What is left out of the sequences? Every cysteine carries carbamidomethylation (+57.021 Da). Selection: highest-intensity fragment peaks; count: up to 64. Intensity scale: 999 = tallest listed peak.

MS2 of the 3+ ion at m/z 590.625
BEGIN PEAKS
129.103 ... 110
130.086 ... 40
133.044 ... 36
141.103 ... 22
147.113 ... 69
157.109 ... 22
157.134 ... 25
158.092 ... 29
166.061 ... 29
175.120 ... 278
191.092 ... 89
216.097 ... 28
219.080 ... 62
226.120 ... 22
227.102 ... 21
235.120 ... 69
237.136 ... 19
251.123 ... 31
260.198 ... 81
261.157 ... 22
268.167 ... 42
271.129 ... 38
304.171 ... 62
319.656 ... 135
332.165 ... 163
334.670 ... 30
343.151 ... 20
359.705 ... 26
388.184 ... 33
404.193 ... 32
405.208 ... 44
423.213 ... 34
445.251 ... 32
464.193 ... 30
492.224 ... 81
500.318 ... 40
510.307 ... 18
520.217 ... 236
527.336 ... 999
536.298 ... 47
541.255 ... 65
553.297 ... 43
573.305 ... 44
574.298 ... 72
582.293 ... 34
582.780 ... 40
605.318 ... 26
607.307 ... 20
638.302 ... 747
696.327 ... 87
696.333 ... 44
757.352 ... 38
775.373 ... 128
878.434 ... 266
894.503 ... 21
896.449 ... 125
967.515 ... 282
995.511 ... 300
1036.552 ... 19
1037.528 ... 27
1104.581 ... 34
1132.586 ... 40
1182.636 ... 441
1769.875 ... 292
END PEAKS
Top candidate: REHICLSVHPHNDR (99%)
Molecular formula: C73H116N28O22S | Intensity explained: 49% | From protein: 2-isopropylmalate synthase (leuA3, A0ABY3Z7C7) | Order not shown by the fragments: R1-H3, N12-D13
Peak assignments:
BEGIN PEAKS
129.103 ... 110 = ?
130.086 ... 40 = ?
133.044 ... 36 = C(cam) immonium
141.103 ... 22 = ?
147.113 ... 69 = ?
157.109 ... 22 = y1-H2O
157.134 ... 25 = ?
158.092 ... 29 = y1-NH3
166.061 ... 29 = ?
175.120 ... 278 = y1
191.092 ... 89 = ?
216.097 ... 28 = ?
219.080 ... 62 = ?
226.120 ... 22 = ?
227.102 ... 21 = ?
235.120 ... 69 = ?
237.136 ... 19 = ?
251.123 ... 31 = ?
260.198 ... 81 = ?
261.157 ... 22 = ?
268.167 ... 42 = ?
271.129 ... 38 = y4(2+)
304.171 ... 62 = ?
319.656 ... 135 = y5(2+)
332.165 ... 163 = ?
334.670 ... 30 = ?
343.151 ... 20 = ?
359.705 ... 26 = ?
388.184 ... 33 = y6(2+)
404.193 ... 32 = y3
405.208 ... 44 = b6(2+)
423.213 ... 34 = b3
445.251 ... 32 = ?
464.193 ... 30 = internal PHND
492.224 ... 81 = ?
500.318 ... 40 = ?
510.307 ... 18 = ?
520.217 ... 236 = ?
527.336 ... 999 = ?
536.298 ... 47 = b4
541.255 ... 65 = y4
553.297 ... 43 = ?
573.305 ... 44 = ?
574.298 ... 72 = ?
582.293 ... 34 = ?
582.780 ... 40 = ?
605.318 ... 26 = ?
607.307 ... 20 = ?
638.302 ... 747 = y5
696.327 ... 87 = b5
696.333 ... 44 = ?
757.352 ... 38 = y6-H2O
775.373 ... 128 = y6
878.434 ... 266 = b7-H2O
894.503 ... 21 = ?
896.449 ... 125 = b7
967.515 ... 282 = a8
995.511 ... 300 = b8
1036.552 ... 19 = ?
1037.528 ... 27 = ?
1104.581 ... 34 = a9
1132.586 ... 40 = b9
1182.636 ... 441 = ?
1769.875 ... 292 = precursor
END PEAKS

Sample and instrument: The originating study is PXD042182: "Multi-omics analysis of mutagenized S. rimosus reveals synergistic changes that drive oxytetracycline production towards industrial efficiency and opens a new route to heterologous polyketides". The sample analysed here came from Streptomyces rimosus subsp. rimosus. Cleaved with trypsin. The peptides were measured on Q Exactive HF. Fragment peaks have been charge-reduced to 1+ wherever their charge could be determined.